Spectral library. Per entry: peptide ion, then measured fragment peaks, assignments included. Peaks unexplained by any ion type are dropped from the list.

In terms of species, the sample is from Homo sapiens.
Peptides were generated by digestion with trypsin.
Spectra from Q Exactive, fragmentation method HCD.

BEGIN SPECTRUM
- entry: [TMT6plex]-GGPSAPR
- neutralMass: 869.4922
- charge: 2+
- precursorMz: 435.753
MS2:
157.108 (3) [y1-18]  158.092 (29) [y1-17]  175.119 (49) [y1]
230.170 (88) [tag ion]  238.118 (21) [int(PSA-18)]  255.145 (99) [y2-17]
256.129 (6) [int(PSA)]  272.171 (32) [y2]  316.218 (30) [a2]
326.183 (13) [y3-17]  343.210 (6) [y3]  344.213 (100) [b2]
426.749 (5) [prec-18^2+]  427.243 (4) [prec-17^2+]  430.241 (4) [y4]
441.265 (12) [b3]  510.269 (12) [y5-17]  510.292 (8) [b4-18]
527.294 (85) [y5]  571.340 (38) [a5]  581.326 (13) [b5-18]
599.334 (52) [b5]
END SPECTRUM
Match confidence: fairly high

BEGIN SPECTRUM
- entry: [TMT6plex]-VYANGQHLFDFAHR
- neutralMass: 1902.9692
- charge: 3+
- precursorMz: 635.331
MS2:
120.081 (13) [imm F]  136.076 (20) [imm Y]  158.092 (10) [y1-17]
172.072 (11) [int(NG)]  175.119 (63) [y1]  223.155 (20) [int(HL-28)]
230.170 (68) [tag ion]  243.108 (14) [int(ANG)]  251.150 (13) [int(HL)]
295.151 (18) [y2-17]  301.244 (19) [a1]  312.178 (10) [y2]
329.239 (38) [b1]  491.262 (8) [b7-18^2+]  491.750 (10) [b7-17^2+]
492.302 (53) [b2]  500.264 (18) [b7^2+]  513.255 (8) [y4-17]
530.283 (85) [y4]  563.339 (44) [b3]  645.309 (21) [y5]
677.382 (38) [b4]  734.404 (49) [b5]  792.379 (84) [y6]
834.468 (38) [a6]  845.438 (13) [b6-17]  862.462 (100) [b6]
905.463 (51) [y7]  1042.520 (16) [y8]
END SPECTRUM
Match confidence: high

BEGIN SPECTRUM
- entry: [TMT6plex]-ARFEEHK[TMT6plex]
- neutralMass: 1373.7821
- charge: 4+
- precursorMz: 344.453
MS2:
120.081 (18) [imm F]  229.157 (21) [b2^2+]  230.170 (85) [tag ion]
257.171 (13) [y2^2+]  273.212 (4) [a1]  301.208 (6) [b1]
302.691 (4) [b3^2+]  312.687 (6) [y3-18^2+]  367.213 (44) [b4^2+]
376.276 (100) [y1]  431.734 (30) [b5^2+]  440.282 (7) [b2-17]
513.334 (5) [y2]  587.351 (7) [b3-17]  716.391 (6) [b4-17]
844.452 (4) [b5-18]
END SPECTRUM
Match confidence: high

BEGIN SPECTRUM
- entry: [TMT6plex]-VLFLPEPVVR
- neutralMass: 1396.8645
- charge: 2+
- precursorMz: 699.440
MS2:
120.081 (33) [imm F]  158.093 (8) [y1-17]  175.119 (29) [y1]
230.171 (100) [tag ion]  257.162 (6) [y2-17]  301.244 (17) [a1]
329.239 (19) [b1]  442.323 (16) [b2]  453.282 (7) [y4-17]
470.309 (23) [y4]  589.392 (18) [b3]  696.407 (9) [y6]
702.477 (17) [b4]  928.575 (8) [b6]  956.558 (6) [y8]
1069.644 (10) [y9]
END SPECTRUM
Match confidence: high

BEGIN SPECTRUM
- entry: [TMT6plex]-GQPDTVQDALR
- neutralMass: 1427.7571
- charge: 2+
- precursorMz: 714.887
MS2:
158.092 (10) [y1-17]  175.119 (56) [y1]  213.087 (3) [int(PD)]
230.170 (44) [tag ion]  244.093 (11) [int(QD)]  259.197 (6) [a1]
271.176 (12) [y2-17]  287.192 (42) [b1]  288.204 (3) [y2]
296.124 (3) [int(PDT-18)]  314.135 (3) [int(PDT)]  315.129 (5) [int(QDA)]
342.213 (4) [y3-17]  359.240 (100) [y3]  387.255 (47) [a2]
415.250 (67) [b2]  457.241 (5) [y4-17]  541.260 (3) [int(PDTVQ)]
585.302 (3) [y5-17]  627.329 (50) [b4]  656.290 (4) [int(PDTVQD)]
701.393 (4) [y6]  705.877 (5) [prec-18^2+]  706.377 (11) [prec-17^2+]
710.366 (9) [b5-18]  728.377 (30) [b5]  799.450 (9) [a6]
802.443 (55) [y7]  809.439 (4) [b6-18]  827.447 (23) [b6]
917.464 (5) [y8]  955.501 (5) [b7]  1014.521 (56) [y9]
1070.533 (51) [b8]  1141.565 (10) [b9]
END SPECTRUM
Match confidence: high